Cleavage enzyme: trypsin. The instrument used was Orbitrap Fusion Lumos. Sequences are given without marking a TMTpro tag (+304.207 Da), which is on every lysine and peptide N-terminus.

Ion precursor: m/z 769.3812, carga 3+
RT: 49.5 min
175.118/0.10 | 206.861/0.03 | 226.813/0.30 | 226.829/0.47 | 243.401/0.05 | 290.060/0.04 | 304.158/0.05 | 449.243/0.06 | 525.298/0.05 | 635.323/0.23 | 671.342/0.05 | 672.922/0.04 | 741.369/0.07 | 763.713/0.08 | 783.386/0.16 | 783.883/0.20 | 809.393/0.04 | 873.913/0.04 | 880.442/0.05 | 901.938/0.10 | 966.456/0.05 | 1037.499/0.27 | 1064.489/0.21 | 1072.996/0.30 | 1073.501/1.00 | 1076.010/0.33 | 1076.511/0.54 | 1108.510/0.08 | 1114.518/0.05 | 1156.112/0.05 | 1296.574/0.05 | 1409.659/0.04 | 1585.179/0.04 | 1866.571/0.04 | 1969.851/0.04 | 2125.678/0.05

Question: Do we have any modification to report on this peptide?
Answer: No, none to report.

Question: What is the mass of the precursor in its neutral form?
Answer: The expression (m/z − 1.00728) × 3 evaluates to 2305.122 Da.

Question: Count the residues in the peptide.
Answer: The peptide is 18 residues long.

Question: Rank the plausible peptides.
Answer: GYTDRIGSDAYNQGLSER
Confidence: confident, 99%

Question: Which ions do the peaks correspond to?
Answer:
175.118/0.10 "y1+" | 206.861/0.03 "unassigned" | 226.813/0.30 "unassigned" | 226.829/0.47 "unassigned" | 243.401/0.05 "unassigned" | 290.060/0.04 "unassigned" | 304.158/0.05 "y2+" | 449.243/0.06 "b5++" | 525.298/0.05 "b2+" | 635.323/0.23 "b9++" | 671.342/0.05 "y6-H2O+" | 672.922/0.04 "unassigned" | 741.369/0.07 "b4+" | 763.713/0.08 "precursor-NH3+++" | 783.386/0.16 "y14++" | 783.883/0.20 "y14++ iso1" | 809.393/0.04 "b12++" | 873.913/0.04 "unassigned" | 880.442/0.05 "b5-NH3+" | 901.938/0.10 "b14++" | 966.456/0.05 "y8+" | 1037.499/0.27 "y9+" | 1064.489/0.21 "unassigned" | 1072.996/0.30 "unassigned" | 1073.501/1.00 "unassigned" | 1076.010/0.33 "unassigned" | 1076.511/0.54 "unassigned" | 1108.510/0.08 "unassigned" | 1114.518/0.05 "unassigned" | 1156.112/0.05 "unassigned" | 1296.574/0.05 "y12+" | 1409.659/0.04 "y13+" | 1585.179/0.04 "unassigned" | 1866.571/0.04 "unassigned" | 1969.851/0.04 "unassigned" | 2125.678/0.05 "unassigned"

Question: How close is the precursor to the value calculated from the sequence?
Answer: theoretical_mz=769.3826; error=-1.8 ppm.

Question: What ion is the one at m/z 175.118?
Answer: For m/z 175.118, the assignment is y1+: the last residue (R), charge 1+.

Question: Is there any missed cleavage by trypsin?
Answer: Missed sites: 1, after R5.